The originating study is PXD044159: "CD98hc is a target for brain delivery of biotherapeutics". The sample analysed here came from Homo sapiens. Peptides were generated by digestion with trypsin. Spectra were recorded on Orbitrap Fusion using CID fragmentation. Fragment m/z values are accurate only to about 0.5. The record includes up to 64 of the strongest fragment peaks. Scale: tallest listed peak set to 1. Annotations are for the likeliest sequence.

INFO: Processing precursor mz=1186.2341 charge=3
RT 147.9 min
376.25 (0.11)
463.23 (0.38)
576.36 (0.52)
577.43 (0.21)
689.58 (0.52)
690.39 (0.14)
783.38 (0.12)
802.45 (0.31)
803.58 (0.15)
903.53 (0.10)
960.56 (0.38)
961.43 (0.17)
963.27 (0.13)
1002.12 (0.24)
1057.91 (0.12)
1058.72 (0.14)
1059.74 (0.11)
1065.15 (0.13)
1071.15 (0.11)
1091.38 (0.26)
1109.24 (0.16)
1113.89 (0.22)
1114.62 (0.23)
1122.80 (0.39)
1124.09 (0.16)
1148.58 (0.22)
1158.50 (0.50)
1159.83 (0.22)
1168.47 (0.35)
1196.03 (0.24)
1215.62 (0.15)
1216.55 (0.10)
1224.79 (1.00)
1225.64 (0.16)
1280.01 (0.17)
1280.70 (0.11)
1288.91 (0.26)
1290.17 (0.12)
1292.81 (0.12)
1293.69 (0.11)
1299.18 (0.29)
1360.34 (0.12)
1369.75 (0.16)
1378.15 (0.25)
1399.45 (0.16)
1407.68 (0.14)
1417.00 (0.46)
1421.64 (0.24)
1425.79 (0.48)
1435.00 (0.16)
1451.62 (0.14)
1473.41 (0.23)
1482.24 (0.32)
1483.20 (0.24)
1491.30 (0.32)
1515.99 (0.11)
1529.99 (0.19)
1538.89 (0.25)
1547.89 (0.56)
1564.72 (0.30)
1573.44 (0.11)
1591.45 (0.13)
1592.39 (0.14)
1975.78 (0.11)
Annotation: 376.25 is y1 +K(tmt), 463.23 is y2 +S, 576.36 is y3 +I, 689.58 is y4 +L, 802.45 is y5 +L, 903.53 is y6 +T, 960.56 is y7 +G, 1148.58 is y9 +GM, 1292.81 is y11 +GS, 1564.72 is y15, 1002.12 is y19++, 1058.72 is y20++ +L, 1122.80 is y21++ +Q, 1224.79 is y23++ +GF, 1288.91 is y24++ +Q, 1071.15 is y29+++, 1109.24 is b9, 1299.18 is b25++, 1378.15 is b27++ +GT, 1435.00 is b28++ +L, 1491.30 is b29++ +L, 1547.89 is b30++ +I, 1591.45 is b31++ +S, 1215.62 is y23-H2O++, 963.27 is b8-H2O, 1091.38 is b9-H2O, 1975.78 is b17-NH3, 1124.09 is b21-H2O++, 1290.17 is b25-H2O++, 1482.24 is b29-H2O++, 1196.03 is y22++ or b23-H2O++, 577.43 is y3 iso1, 690.39 is y4 iso1, 803.58 is y5 iso1, 961.43 is y7 iso1, 1293.69 is y11 iso1
Putative IDs:
1. ESESC(cam)DC(cam)LQGFQLTHSLGGGTGSGMGTLLISK(tmt) | secure
PTMs: carbamidomethylation on C5, carbamidomethylation on C7 and a TMT 6/10/11-plex tag on K32 | Elemental formula: C145[13C]4H243N40[15N]O53S3 | Theoretical neutral mass: 3555.6847 Da | Share of listed intensity explained: 62% | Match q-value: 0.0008